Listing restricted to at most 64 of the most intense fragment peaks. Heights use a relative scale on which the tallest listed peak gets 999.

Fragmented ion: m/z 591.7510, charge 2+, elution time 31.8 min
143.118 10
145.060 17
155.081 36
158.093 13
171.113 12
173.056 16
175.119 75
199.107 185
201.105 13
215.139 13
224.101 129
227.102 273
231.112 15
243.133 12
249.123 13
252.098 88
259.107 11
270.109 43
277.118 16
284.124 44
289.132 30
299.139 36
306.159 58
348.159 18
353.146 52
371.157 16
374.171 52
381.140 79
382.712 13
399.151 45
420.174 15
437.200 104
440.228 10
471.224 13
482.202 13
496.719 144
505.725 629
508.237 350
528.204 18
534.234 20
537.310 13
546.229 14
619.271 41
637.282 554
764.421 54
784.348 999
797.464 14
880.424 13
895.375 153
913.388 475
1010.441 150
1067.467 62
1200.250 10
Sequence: N(deam)GPEFEAMMR (confidence 99%)
Theoretical neutral mass: 1181.4845 Da
Precursor error: +2.5 ppm
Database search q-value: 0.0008
Protein's organism: Arabidopsis thaliana
Neutral mass: 1181.487 Da
Explained peaks:
mz,ion
175.12,y1
306.16,y2
437.20,y3
508.24,y4
637.28,y5
784.35,y6
913.39,y7
1010.44,y8
505.73,y8^2
1067.47,y9
534.23,y9^2
173.06,b2
270.11,b3
399.15,b4
158.09,y1-17
289.13,y2-17
420.17,y3-17
619.27,y5-18
895.38,y7-18
496.72,y8-18^2
252.10,b3-18
381.14,b4-18
528.20,b5-18
145.06,a2
371.16,a4
155.08,internal GP
199.11,internal PE-28
227.10,internal PE
249.12,internal EF-28
259.11,internal EF-18
277.12,internal EF
284.12,internal GPE
374.17,internal PEF

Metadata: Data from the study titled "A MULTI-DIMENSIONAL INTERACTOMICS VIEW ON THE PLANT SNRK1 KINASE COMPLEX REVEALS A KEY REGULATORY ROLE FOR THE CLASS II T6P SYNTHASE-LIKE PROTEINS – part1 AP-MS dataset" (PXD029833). The sample derives from Arabidopsis thaliana. Digestion: trypsin.